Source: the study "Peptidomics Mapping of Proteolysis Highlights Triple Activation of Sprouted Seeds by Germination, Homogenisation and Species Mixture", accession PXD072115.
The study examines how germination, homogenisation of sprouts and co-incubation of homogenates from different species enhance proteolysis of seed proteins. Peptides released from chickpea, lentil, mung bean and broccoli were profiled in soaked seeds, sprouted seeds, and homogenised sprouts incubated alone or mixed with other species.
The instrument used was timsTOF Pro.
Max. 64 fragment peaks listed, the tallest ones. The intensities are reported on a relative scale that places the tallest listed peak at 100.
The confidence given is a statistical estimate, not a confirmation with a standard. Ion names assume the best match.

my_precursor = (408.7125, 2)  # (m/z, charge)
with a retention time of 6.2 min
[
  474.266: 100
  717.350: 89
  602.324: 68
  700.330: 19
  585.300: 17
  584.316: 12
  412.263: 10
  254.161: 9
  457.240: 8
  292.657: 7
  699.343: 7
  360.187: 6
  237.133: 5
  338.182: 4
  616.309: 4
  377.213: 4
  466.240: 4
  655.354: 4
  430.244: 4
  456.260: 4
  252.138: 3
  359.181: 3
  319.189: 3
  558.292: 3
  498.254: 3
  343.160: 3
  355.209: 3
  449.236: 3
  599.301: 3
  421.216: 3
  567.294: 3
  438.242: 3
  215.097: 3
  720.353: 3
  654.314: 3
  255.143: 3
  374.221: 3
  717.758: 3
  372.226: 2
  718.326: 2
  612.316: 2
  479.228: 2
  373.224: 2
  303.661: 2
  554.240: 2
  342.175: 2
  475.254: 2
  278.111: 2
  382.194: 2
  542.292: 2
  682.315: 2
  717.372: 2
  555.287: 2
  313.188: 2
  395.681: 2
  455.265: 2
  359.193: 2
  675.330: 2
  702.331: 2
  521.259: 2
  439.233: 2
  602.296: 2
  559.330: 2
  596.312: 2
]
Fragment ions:
y3	377.213
y4	474.266
y5	602.324
y6	717.350
y6 2+	359.181
b3	343.160
b5	596.312
y3-NH3	360.187
y4-H2O	456.260
y4-NH3	457.240
y5-H2O	584.316
y5-NH3	585.300
y5-H2O 2+	292.657
y6-H2O	699.343
y6-NH3	700.330
int PR	254.161
int PRT	355.209
Rank 1: VDQPRTT
Estimated probability: 0.99
Mods: none; Chemical formula: C33H57N11O13; Monoisotopic mass: 815.4137 Da; Backbone bonds with an ion: 5 of 6; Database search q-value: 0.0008; Observed mass: 815.410 Da; Order not shown by the fragments: none